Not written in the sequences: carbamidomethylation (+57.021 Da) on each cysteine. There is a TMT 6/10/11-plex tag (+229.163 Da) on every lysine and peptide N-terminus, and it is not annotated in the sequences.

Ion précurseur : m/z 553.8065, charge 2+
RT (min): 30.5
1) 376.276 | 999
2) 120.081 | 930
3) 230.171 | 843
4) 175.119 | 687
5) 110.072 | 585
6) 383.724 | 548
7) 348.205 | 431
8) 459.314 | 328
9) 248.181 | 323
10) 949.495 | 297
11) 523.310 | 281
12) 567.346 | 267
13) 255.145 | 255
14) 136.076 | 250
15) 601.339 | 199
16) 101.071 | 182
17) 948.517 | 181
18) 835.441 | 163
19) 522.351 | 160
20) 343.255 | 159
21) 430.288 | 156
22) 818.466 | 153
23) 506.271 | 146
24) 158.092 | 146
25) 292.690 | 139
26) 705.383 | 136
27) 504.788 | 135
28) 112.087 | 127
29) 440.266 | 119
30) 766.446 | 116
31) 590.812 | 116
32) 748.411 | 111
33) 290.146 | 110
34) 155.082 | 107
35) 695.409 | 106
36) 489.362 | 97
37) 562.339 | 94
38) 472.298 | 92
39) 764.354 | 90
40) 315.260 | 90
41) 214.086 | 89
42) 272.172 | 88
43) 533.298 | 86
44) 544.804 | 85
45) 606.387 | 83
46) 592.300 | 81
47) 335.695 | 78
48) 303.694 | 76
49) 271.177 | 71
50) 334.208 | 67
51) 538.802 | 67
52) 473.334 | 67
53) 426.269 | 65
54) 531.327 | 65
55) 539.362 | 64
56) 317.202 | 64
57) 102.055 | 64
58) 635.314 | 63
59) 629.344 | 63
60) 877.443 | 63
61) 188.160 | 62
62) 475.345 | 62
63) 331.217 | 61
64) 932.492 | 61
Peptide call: IEEFSPR - 0.50; LEEFSPR - 0.50
I/L variants: identical fragment masses.
Marked peaks (best match): 102.06 -> imm. E; 112.09 -> imm. R-NH3; 120.08 -> imm. F; 158.09 -> y1-NH3; 175.12 -> y1; 230.17 -> cleaved tag; 255.15 -> y2-NH3; 272.17 -> y2; 315.26 -> a1; 343.26 -> b1; 472.30 -> b2; 506.27 -> y4; 544.80 -> precursor-H2O++; 601.34 -> b3; 635.31 -> y5; 748.41 -> b4; 764.35 -> y6; 835.44 -> b5; 932.49 -> b6

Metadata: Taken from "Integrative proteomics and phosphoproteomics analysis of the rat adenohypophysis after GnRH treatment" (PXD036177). The biological material was derived from Rattus norvegicus. The sample: material: adenohypophysis; multiplexed conditions: negative control and GnRH (gonadorelin) treated. Proteins were cut into peptides with trypsin. Data were collected with HCD fragmentation on Q Exactive HF.